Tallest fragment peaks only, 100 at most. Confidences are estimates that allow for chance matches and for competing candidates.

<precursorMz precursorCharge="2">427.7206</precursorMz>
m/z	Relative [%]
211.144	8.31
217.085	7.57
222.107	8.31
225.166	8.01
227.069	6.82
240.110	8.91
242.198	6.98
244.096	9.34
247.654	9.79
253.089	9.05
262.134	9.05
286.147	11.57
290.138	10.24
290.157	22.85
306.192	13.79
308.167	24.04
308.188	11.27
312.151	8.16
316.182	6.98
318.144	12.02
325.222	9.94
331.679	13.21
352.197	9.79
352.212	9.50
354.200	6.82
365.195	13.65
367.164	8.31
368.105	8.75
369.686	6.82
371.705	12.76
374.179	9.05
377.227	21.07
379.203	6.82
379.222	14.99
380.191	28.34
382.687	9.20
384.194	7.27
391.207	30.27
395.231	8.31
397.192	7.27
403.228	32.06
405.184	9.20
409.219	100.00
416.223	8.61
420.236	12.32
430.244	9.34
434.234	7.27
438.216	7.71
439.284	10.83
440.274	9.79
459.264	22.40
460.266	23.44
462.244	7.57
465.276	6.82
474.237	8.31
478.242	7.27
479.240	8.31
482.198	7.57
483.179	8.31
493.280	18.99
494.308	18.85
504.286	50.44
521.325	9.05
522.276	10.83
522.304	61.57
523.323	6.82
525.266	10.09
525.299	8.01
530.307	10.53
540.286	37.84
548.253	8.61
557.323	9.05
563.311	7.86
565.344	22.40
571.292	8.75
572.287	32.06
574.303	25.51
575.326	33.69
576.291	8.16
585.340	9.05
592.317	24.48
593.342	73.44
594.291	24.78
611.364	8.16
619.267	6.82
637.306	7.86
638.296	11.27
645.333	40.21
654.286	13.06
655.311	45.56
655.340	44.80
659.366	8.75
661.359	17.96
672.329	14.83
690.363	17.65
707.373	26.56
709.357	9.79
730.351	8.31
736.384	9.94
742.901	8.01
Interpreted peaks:
  308.167 b3
  409.219 b4
  522.304 b5
  593.342 b6
  707.373 b7
  354.200 b7 2+
  244.096 y2-H2O
  290.157 b3-H2O
  391.207 b4-H2O
  504.286 b5-H2O
  575.326 b6-H2O
  690.363 b7-NH3
  494.308 a5
  565.344 a6
  352.197 int(LHT)
Possible sequences:
1. GLHTLANE	85%
Elemental formula: C36H59N11O13; Monoisotopic mass: 853.4294 Da; Explained intensity: 32%; Source protein: Cysteine desulfurase (CCNA_01936, A0A0H3CAQ0); Taxon: Caulobacter vibrioides; Measured neutral mass: 853.427 Da; Order not shown by the fragments: G1-H3

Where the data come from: Source organism: Caulobacter vibrioides NA1000. Recorded for this sample: strain: NA1000; medium: PYE. Digestion protease: trypsin. The mass spectrometer used for acquisition was timsTOF Pro.